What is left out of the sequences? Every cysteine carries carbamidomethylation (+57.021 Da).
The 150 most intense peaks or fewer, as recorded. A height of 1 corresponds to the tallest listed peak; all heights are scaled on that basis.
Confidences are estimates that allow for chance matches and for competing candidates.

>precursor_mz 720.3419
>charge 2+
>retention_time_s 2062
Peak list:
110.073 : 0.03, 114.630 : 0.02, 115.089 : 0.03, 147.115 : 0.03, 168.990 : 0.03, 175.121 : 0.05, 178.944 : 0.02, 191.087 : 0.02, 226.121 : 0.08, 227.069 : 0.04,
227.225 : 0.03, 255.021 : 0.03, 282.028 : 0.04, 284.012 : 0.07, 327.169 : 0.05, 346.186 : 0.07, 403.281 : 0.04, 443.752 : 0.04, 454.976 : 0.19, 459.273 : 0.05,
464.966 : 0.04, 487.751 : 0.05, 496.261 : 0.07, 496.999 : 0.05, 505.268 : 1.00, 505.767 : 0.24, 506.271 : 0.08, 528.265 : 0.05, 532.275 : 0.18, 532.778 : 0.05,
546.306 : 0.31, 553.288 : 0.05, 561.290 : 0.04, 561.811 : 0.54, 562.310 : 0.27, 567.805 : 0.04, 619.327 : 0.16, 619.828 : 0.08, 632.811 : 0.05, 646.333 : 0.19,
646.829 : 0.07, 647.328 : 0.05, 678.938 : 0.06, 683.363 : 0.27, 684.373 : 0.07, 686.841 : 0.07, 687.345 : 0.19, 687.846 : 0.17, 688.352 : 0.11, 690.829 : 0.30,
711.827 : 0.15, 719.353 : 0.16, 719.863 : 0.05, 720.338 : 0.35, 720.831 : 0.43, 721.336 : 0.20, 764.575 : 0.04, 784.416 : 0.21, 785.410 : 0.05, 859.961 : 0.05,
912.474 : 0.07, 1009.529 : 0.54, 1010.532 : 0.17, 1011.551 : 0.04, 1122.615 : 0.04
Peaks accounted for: {"175.121": "y1", "346.186": "y3", "459.273": "y4", "546.306": "y5", "683.363": "y6", "784.416": "y7", "912.474": "y8", "1009.529": "y9", "505.268": "y9++", "1122.615": "y10", "561.811": "y10++", "619.327": "y11++", "496.261": "y9-H2O++", "711.827": "precursor-NH3++", "226.121": "internal PQ", "327.169": "internal PQT", "110.073": "H immonium", "505.767": "y9++ isotope", "506.271": "y9++ 2nd isotope", "562.310": "y10++ isotope", "619.828": "y11++ isotope", "684.373": "y6 isotope", "1010.532": "y9 isotope"}
First choice: [+42.0106]-CDLPQTHSLGNR
Conf.: firm, 99%
Modifications: acetylation on the N-terminus
Molecular formula: C58H94N20O21S
Monoisotopic mass: 1438.6623 Da
Backbone bonds with an ion: 10 of 11
Measured neutral mass: 1438.669 Da

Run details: The sample originates from Homo sapiens. Fragmentation = HCD.